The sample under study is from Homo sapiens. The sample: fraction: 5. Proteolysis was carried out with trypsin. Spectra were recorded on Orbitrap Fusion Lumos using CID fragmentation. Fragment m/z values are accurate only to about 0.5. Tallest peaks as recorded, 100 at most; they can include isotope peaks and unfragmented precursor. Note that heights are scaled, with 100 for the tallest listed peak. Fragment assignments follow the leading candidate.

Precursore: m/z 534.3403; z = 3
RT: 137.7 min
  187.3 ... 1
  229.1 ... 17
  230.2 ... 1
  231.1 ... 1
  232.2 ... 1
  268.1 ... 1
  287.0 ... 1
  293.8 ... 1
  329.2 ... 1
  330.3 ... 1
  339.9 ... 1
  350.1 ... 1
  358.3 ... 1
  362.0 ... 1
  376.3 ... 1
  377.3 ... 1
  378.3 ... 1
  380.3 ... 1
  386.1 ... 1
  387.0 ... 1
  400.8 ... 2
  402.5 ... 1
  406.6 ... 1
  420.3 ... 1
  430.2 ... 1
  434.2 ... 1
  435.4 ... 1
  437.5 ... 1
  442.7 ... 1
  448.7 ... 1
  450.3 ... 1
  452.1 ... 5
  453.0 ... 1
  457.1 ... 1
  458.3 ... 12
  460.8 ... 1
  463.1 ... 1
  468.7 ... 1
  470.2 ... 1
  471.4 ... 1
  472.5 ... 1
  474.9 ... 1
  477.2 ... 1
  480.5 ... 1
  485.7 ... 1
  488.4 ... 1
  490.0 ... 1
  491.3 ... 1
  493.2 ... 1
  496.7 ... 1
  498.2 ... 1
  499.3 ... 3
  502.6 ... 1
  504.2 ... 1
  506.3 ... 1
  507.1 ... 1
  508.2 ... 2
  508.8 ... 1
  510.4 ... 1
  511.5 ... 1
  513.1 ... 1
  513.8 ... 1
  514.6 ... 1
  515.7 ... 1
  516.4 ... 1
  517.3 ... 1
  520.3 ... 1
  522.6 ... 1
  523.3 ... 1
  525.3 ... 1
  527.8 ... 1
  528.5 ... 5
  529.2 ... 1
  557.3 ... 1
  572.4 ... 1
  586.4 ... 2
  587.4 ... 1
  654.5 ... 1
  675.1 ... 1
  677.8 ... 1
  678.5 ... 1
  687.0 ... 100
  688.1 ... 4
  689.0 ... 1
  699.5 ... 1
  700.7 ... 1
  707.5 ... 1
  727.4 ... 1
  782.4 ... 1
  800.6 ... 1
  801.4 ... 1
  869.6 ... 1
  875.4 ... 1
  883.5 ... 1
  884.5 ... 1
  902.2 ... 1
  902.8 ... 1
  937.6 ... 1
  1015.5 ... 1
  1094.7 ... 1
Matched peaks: 229.1 = y2+ | 586.4 = y3+ | 452.1 = b6++ | 687.0 = b8++ | 458.3 = b8+++ | 499.3 = b7-H2O++ | 528.5 = precursor-H2O+++ | 587.4 = y3+ 13C
Putative IDs: {"(tmt)-VLDPFTIK(tmt)PL": "80%"}
Neutral mass: 1599.999 Da